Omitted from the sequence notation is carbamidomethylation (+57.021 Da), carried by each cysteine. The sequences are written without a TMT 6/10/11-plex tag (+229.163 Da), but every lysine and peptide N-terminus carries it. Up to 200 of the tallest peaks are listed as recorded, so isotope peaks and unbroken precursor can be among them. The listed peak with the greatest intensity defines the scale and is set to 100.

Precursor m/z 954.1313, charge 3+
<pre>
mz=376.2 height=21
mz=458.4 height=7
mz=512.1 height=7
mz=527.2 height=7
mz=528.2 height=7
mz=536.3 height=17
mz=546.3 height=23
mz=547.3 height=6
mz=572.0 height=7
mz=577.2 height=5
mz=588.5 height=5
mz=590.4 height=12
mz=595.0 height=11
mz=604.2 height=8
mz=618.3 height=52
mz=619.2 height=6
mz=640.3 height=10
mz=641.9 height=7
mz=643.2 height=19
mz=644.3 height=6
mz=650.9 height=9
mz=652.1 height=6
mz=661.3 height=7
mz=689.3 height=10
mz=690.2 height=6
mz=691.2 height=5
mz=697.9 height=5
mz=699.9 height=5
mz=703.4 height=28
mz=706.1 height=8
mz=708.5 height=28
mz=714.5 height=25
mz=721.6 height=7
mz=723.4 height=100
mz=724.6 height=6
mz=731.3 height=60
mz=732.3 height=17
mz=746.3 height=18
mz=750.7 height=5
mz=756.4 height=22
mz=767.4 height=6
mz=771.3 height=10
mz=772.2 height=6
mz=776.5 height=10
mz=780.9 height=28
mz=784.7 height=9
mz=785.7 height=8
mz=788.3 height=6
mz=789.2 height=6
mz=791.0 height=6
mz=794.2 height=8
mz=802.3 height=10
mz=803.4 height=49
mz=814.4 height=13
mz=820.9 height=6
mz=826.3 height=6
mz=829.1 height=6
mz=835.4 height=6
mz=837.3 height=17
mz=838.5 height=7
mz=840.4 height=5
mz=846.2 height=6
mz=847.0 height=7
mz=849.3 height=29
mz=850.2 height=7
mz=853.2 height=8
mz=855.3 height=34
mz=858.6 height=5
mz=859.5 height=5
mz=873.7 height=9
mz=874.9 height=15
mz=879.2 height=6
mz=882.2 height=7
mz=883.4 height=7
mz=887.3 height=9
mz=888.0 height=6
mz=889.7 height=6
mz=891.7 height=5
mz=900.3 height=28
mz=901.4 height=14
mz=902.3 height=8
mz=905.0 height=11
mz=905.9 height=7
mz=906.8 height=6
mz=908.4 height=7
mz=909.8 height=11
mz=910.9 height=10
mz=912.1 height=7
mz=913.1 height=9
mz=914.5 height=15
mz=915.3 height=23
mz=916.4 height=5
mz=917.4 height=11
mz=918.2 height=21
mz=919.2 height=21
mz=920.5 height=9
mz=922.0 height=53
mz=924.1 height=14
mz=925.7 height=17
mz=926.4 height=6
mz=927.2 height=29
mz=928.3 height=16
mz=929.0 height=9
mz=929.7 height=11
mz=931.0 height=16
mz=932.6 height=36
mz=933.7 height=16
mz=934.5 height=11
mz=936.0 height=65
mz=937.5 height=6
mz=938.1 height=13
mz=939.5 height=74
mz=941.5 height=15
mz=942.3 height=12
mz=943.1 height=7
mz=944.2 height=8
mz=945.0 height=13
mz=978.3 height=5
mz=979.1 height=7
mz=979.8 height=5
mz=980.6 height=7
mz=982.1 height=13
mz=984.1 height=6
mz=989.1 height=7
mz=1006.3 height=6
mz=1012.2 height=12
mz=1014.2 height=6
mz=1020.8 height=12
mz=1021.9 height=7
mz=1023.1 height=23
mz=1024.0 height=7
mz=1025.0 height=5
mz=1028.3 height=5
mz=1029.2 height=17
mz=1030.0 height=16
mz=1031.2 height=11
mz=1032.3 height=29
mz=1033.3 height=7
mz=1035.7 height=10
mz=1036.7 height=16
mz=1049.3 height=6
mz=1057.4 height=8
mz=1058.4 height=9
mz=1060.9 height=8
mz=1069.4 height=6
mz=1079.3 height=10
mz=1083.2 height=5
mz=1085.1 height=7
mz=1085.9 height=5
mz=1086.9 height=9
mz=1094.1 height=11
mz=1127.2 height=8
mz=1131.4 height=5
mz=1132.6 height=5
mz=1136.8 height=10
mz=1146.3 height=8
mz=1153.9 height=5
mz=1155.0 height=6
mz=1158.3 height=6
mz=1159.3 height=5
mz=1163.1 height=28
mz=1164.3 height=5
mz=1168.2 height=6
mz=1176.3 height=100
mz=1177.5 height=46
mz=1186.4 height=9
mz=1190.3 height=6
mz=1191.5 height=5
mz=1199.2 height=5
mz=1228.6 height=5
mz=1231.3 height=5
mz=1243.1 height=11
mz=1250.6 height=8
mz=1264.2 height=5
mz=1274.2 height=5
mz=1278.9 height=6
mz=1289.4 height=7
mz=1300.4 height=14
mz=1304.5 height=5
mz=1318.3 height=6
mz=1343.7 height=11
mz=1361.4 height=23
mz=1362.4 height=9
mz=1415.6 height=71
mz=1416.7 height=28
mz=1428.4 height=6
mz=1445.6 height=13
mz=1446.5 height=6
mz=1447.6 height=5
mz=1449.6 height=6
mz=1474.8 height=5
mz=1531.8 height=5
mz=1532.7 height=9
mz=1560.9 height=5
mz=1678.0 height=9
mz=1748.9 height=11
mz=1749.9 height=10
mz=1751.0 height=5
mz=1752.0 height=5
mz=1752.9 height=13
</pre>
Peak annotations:
723.4: y11++
1415.6: b9+
803.4: y5+
849.3: b12++
1032.3: y7+
708.5: b9++
1163.1: b18++
1416.7: b9+ M+1
780.9: y12++
919.2: y14++
376.2: y1+
746.3: y4+
536.3: y2+
837.3: b5+
1300.4: b8+
1445.6: y11+
1012.2: y15++
1243.1: b19++
595.0: b3+
650.9: b8++
1186.4: b7+
838.5: b5+ M+1
1033.3: y7+ M+1
1446.5: y11+ M+1
Best hit: LHDELWYNDPGQMNDGPLCK
P(correct): 99%
Runners-up: none
Modified residues: only the fixed ones
Calculated monoisotopic mass: 2859.3726 Da
Precursor mass error: -0.2 ppm
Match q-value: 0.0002
Organism: Homo sapiens

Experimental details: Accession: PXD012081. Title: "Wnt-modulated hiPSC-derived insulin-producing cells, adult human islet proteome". Sample: Homo sapiens. Conditions of this sample: run type: fraction series; material: hiPSC-derived pancreatic endocrine cells and adult pancreatic islets (mixed in TMT pool); extract: basic pH reversed-phase peptide fraction. enzyme=trypsin. The instrument in this experiment was Orbitrap Fusion; ions were fragmented by CID. Fragment m/z values are accurate only to about 0.5.